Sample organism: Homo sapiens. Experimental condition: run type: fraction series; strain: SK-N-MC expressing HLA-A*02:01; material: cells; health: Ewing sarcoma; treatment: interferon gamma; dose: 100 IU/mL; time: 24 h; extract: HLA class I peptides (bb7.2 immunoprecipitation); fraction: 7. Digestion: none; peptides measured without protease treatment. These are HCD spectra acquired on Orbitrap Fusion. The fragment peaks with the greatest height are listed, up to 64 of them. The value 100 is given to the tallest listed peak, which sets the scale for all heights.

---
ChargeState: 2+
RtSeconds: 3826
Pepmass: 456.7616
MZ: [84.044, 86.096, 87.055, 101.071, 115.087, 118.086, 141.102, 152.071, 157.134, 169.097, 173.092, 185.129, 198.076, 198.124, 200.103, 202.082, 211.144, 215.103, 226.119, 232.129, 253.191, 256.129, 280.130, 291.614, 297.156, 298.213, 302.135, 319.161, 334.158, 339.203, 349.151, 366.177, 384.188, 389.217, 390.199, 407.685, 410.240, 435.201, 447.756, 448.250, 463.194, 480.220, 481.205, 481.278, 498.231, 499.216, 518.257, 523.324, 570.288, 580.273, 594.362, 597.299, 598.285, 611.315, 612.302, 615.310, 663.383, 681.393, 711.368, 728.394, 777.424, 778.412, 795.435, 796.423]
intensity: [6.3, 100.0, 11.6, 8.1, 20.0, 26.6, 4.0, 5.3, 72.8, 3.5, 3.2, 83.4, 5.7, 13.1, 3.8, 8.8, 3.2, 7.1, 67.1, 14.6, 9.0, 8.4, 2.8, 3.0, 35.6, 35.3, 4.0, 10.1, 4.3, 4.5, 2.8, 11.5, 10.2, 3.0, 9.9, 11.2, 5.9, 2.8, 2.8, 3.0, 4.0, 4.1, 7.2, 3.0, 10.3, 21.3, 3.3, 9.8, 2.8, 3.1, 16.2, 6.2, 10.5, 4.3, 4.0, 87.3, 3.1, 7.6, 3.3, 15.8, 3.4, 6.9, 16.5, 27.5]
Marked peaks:
y_1 118.086
y_2 232.129
y_3 319.161
y_4 390.199
y_5 518.257
y_6 615.310
y_7 728.394
b_2 185.129
b_3 298.213
b_5 523.324
b_6 594.362
b_7 681.393
b_8 795.435
y_2-NH3 215.103
y_3-NH3 302.135
y_6-H2O 597.299
y_6-NH3 598.285
y_7-NH3 711.368
b_7-H2O 663.383
b_8-H2O 777.424
b_8-NH3 778.412
a_2 157.134
precursor-H2O++ 447.756
precursor-NH3++ 448.250
internal-PQ-CO 198.124
internal-QA 200.103
internal-SN 202.082
internal-LP 211.144
internal-PQ 226.119
internal-PQA 297.156
internal-LPQ 339.203
internal-PQAS 384.188
internal-LPQA 410.240
internal-PQASN 498.231
imm. Q-NH3 84.044
imm. L/I 86.096
imm. N 87.055
imm. Q 101.071
Top candidate: ALLPQASNV (0.99)
Mods: none; Elemental formula: C40H69N11O13; Precursor mass error: +1.1 ppm; Explained intensity: 80%; Cleavages seen: 7 of 8; Precursor neutral mass: 911.509 Da; Stretches of unproven order: A1-L2